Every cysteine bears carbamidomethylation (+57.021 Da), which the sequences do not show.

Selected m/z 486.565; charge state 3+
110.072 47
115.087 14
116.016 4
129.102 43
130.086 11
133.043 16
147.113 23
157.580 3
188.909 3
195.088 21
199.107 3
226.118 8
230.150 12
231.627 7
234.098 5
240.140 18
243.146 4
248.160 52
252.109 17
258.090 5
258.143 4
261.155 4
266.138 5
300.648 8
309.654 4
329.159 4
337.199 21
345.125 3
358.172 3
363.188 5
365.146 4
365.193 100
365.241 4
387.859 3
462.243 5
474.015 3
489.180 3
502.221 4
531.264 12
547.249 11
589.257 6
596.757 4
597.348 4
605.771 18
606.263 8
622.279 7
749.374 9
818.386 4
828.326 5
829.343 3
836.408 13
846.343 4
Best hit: HGGLPCSGSNKDTK
Estimated confidence: 0.99
Competing matches: none close
Monoisotopic mass: 1456.6729 Da
Explained intensity: 76%
Backbone bonds with an ion: 9 of 13
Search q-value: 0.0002
Protein: Properdin (LOC106566833, A0A1S3LII4)
Organism: Salmo salar
Precursor neutral mass: 1456.673 Da
Residues whose order the peaks leave open: H1-G2, G8-K11
Fragment ions: {"110.072": "imm H", "129.102": "y(1)-H2O", "130.086": "y(1)-NH3", "133.043": "imm C(cam)", "147.113": "y(1)", "195.088": "b(2)", "230.150": "y(2)-H2O", "231.627": "b(5)(2+)", "234.098": "b(3)-H2O", "243.146": "int NK", "248.160": "y(2)", "252.109": "b(3)", "258.090": "int PC", "337.199": "a(4)", "345.125": "int PCS", "358.172": "int NKD", "363.188": "y(3)", "365.193": "b(4)", "462.243": "b(5)", "547.249": "y(10)(2+)", "596.757": "b(12)-H2O(2+)", "605.771": "b(12)(2+)", "622.279": "b(6)", "749.374": "y(7)", "818.386": "y(8)-H2O", "836.408": "y(8)"}

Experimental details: Sampled organism(s): Salmo salar. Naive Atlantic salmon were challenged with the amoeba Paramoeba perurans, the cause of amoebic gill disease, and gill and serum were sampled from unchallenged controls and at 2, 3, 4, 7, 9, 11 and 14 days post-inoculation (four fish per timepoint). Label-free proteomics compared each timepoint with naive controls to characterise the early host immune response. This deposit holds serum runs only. The sample: material: blood serum. Proteins were proteolysed with trypsin. Mass spectrometer: Q Exactive. Fragmentation method: HCD.